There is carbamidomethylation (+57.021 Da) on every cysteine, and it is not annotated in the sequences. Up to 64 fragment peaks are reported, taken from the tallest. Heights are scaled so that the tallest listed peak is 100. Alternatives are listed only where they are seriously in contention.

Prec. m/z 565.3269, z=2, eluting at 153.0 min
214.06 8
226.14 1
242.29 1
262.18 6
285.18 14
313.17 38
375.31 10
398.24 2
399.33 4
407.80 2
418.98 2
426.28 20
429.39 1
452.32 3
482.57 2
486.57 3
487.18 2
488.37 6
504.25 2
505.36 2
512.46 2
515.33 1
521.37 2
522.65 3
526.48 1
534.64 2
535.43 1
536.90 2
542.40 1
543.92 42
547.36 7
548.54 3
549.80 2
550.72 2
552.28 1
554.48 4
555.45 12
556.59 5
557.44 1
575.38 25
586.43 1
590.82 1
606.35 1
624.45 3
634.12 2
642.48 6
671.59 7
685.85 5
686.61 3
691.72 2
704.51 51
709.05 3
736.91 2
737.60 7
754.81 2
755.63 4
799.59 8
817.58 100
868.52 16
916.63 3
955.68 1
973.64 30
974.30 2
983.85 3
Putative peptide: [+43.0058]-IGVIESLLDK
Confidence: fairly confident
Chemical formula: C50H88N12O17 | Monoisotopic mass: 1128.6390 Da | Precursor error: +0.2 ppm | Bonds covered: 8 of 9 | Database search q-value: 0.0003 | Protein's organism: Bacillus subtilis | Measured neutral mass: 1128.639 Da | Residues the ladder does not order: D9-K10
Fragment matches: 214.06 = b2, 262.18 = y2, 285.18 = a3, 313.17 = b3, 375.31 = y3, 398.24 = a4, 426.28 = b4, 488.37 = y4, 555.45 = b5, 575.38 = y5, 624.45 = b6-H2O, 642.48 = b6, 704.51 = y6, 737.60 = b7-H2O, 755.63 = b7, 799.59 = y7-H2O, 817.58 = y7, 868.52 = b8, 916.63 = y8, 973.64 = y9

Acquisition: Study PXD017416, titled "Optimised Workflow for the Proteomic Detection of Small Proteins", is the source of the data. The sample is from Bacillus subtilis subsp. subtilis str. 168. Experimental condition: strain: 168 trp+; material: cells; extract: Lys-C digest; method: LTQ Orbitrap Elite, CID. Fragment ions were generated by CID. Fragment m/z values are accurate only to about 0.5.